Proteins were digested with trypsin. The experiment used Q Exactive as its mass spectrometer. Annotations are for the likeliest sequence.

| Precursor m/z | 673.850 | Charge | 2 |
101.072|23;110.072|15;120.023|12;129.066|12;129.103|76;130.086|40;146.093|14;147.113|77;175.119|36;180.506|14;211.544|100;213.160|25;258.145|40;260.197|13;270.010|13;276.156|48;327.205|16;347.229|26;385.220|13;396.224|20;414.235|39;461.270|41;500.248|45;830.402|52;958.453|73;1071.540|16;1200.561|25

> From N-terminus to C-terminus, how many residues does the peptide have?
Length: 11 residues.

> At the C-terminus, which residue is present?
Lysine [K].

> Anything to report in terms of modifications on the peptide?
No, there is none to report.

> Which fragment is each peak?
147.11 -> y1, 276.16 -> y2, 385.22 -> b3, 500.25 -> b4, 830.40 -> b7, 958.45 -> b8, 1071.54 -> b9, 129.10 -> y1-H2O, 130.09 -> y1-NH3, 258.15 -> y2-H2O, 101.07 -> immonium Q

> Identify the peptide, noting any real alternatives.
#1 RLDDTTQQIEK - 99%

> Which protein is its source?
Replication initiation control protein YabA (yabA, P37542), residues 51 to 61.

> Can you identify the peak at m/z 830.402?
Peak m/z 830.402 -> b7: the first 7 residues (RLDDTTQ), charge 1+.

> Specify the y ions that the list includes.
y1 and y2.